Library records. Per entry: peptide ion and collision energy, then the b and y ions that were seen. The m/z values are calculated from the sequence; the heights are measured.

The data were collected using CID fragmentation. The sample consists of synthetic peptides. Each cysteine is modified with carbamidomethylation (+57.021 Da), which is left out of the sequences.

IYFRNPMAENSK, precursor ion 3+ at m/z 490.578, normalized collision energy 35
147.113 1 y1+
234.145 1 y2+
239.119 1 y4++
274.637 1 y5++
277.155 11 b2+
340.158 1 y6++
348.188 2 y3+
388.684 7 y7++
396.214 4 b6++
424.223 20 b3+
461.734 5 b7++
477.230 3 y4+
497.252 1 b8++
523.756 3 y9++
548.267 25 y5+
561.774 1 b9++
580.324 1 b4+
597.290 100 y10++
662.311 1 b11++
678.822 25 y11++
679.308 25 y6+
694.367 5 b5+
776.361 1 y7+
791.420 1 b6+
890.404 1 y8+
922.460 1 b7+
1193.573 1 y10+

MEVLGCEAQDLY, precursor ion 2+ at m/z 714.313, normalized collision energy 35
261.090 8 b2+
295.165 4 y2+
360.159 26 b3+
410.192 9 y3+
473.243 16 b4+
530.264 5 b5+
538.251 9 y4+
609.288 26 y5+
690.295 37 b6+
738.330 19 y6+
819.338 22 b7+
890.375 18 b8+
898.361 5 y7+
955.383 25 y8+
1018.433 28 b9+
1068.467 25 y9+
1133.460 100 b10+
1167.535 1 y10+
1246.544 47 b11+
1296.578 1 y11+

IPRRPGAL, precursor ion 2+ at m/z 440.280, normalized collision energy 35
132.102 1 y1+
203.139 1 y2+
211.144 1 b2+
260.160 1 y3+
262.177 1 b4++
310.703 1 b5++
335.211 2 y6++
339.214 2 b6++
357.213 6 y4+
367.245 1 b3+
383.738 100 y7++
513.314 3 y5+
523.346 3 b4+
620.399 1 b5+
669.415 1 y6+
748.458 1 b7+
766.468 1 y7+